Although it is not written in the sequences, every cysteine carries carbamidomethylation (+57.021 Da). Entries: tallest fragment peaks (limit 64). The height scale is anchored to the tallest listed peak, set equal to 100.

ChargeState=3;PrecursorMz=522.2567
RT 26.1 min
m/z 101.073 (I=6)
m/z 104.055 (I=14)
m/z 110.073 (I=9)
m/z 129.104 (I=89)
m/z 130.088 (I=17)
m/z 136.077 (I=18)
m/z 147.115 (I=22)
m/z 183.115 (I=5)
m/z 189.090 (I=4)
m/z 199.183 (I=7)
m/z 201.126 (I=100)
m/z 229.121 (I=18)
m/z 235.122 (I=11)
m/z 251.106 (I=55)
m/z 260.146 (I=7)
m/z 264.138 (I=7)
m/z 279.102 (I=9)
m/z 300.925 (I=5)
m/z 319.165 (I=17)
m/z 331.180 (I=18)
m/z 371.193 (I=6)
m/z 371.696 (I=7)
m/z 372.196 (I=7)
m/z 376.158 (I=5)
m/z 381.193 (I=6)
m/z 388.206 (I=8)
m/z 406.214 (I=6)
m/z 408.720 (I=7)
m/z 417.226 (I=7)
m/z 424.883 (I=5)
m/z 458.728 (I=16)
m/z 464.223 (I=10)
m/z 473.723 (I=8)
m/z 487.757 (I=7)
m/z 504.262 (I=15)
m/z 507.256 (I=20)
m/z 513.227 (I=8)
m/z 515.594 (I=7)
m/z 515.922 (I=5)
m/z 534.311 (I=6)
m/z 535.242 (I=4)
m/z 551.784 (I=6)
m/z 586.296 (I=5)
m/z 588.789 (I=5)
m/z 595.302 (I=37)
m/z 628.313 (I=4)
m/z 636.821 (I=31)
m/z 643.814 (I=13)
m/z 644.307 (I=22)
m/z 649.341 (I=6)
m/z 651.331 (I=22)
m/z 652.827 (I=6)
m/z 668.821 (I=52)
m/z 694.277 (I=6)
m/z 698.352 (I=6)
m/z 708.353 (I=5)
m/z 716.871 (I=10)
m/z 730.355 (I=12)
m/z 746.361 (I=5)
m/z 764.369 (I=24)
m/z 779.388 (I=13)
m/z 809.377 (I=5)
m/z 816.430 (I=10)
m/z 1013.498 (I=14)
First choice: DIM[+15.9949]SQSRPVTDGDK, almost certain
Modifications: oxidation on M3 | Elemental formula: C62H105N19O26S | Monoisotopic mass: 1563.7199 Da | Error: +18.1 ppm | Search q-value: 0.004 | Protein: Signal peptide peptidase SppA (sppA, A0AAW9K6V7) | Residues: 205-218 | Measured neutral mass: 1563.748 Da
What each peak is: 101.073 is Q immonium, 104.055 is M immonium, 129.104 is y1-H2O, 130.088 is y1-NH3, 147.115 is y1, 201.126 is a2, 229.121 is b2, 319.165 is y3, 376.158 is b3, 487.757 is y9++, 535.242 is y5, 551.784 is y10++, 586.296 is y11-H2O++, 595.302 is y11++, 636.821 is y12-CH4SO++, 668.821 is y12++

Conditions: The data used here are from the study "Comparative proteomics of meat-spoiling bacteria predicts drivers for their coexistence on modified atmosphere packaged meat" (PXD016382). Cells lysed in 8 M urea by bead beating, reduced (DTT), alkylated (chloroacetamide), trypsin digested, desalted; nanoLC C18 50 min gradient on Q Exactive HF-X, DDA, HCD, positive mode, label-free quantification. Recorded for this sample: material: bacterial cells; medium: meat simulation medium; time: exponential growth phase. The peptides come from proteins digested with trypsin. Instrument used: Q Exactive HF-X. Fragmentation used: HCD.